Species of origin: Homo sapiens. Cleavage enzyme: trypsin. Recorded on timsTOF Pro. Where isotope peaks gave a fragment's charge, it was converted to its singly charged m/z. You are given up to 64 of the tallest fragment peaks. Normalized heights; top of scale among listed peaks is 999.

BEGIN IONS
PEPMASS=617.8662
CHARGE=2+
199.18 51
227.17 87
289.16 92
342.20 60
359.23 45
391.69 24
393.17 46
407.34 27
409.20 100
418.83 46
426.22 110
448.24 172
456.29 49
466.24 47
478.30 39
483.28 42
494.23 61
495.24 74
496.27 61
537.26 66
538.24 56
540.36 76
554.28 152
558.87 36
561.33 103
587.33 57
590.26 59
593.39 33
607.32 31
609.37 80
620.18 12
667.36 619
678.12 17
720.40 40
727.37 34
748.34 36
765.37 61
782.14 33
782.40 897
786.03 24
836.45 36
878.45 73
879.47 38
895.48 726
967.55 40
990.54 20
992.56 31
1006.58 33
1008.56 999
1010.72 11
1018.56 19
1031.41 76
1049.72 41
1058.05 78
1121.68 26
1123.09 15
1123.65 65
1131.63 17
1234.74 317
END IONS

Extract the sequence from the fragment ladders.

The precursor appears at m/z 617.8662 with charge 2+; its neutral mass is 1233.718 Da.

Stepping through the y ions from the C-terminus, beginning from water plus a proton (19.018):
y2 289.16: +270.14 = a gap consistent with N + R
y3 426.22: +137.06 = H
y4 554.28: +128.06 = Q
y5 667.36: +113.08 = L/I
y6 782.40: +115.04 = D
y7 895.48: +113.08 = L/I
y8 1008.56: +113.08 = L/I
Between the last y ion and the whole peptide (MH+): 226.17 = maybe L/I + L/I

What the steps support is [gap 226.17]LLDLQH[gap 270.14]; they leave the rest open. Mass does not tell L from I, so L stands for either.

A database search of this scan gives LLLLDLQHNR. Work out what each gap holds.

Gap 226.17 -> LL (226.168)
Gap 270.14 -> NR (270.144)
The whole peptide comes to 1233.719 Da, against 1233.718 measured.

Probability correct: 0.99
Assignments:
| m/z | ion |
|---|---|
| 289.16 | y2 |
| 426.22 | y3 |
| 554.28 | y4 |
| 667.36 | y5 |
| 782.40 | y6 |
| 895.48 | y7 |
| 448.24 | y7²⁺ |
| 1008.56 | y8 |
| 561.33 | y9²⁺ |
| 227.17 | b2 |
| 409.20 | y3-NH3 |
| 537.26 | y4-NH3 |
| 765.37 | y6-NH3 |
| 878.45 | y7-NH3 |
| 990.54 | y8-H2O |
| 496.27 | y8-NH3²⁺ |
| 199.18 | a2 |